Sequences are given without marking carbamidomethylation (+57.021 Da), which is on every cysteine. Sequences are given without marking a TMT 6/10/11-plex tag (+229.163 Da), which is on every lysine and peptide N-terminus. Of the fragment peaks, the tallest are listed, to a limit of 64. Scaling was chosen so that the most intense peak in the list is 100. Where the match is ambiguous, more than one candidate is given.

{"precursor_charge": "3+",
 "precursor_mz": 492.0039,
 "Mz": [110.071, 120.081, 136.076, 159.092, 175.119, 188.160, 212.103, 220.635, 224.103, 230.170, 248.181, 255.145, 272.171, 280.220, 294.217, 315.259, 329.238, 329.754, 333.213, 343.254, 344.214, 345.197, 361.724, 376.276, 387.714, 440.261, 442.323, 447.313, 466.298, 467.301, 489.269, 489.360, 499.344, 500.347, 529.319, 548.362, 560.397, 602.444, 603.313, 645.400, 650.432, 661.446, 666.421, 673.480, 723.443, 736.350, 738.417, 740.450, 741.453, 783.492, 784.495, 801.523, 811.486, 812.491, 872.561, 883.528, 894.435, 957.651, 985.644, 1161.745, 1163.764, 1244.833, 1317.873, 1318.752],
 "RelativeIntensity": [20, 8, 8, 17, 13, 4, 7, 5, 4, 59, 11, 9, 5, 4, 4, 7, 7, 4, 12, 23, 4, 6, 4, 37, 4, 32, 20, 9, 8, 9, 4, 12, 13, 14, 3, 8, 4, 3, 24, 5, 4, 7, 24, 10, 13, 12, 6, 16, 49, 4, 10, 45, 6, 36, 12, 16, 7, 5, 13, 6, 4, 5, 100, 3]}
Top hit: KVDALLK
Confidence in the match: 95%
Other candidates: none in contention
PTMs: only the fixed ones; Molecular formula: C60[13C]12H127N12[15N]3O16; Calculated mass: 1472.9899 Da; Share of listed intensity explained: 24%; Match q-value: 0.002; Source protein: CAP-Gly domain-containing linker protein 2 (CLIP2, Q9UDT6); Position in protein: 866-872; Protein's organism: Homo sapiens; Measured neutral mass: 1472.990 Da
Assigned peaks:
ion	m/z
intact tag	230.17
b1++	294.22
y1	376.28
y2	489.36
y3	602.44
y4	673.48
b3-NH3	784.50
b3	801.52
b4	872.56
a5	957.65
b5	985.64

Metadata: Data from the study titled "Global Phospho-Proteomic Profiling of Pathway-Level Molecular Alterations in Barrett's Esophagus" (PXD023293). Sample species: Homo sapiens. The sample: material: esophageal biopsy; multiplexed: Barrett's esophagus, paired adjacent normal and non-Barrett's control biopsies. enzyme=trypsin. The experiment used Q Exactive HF-X as its mass spectrometer. These are deconvoluted peaks, so an ion of higher charge, the precursor included, can appear at its 1+ m/z.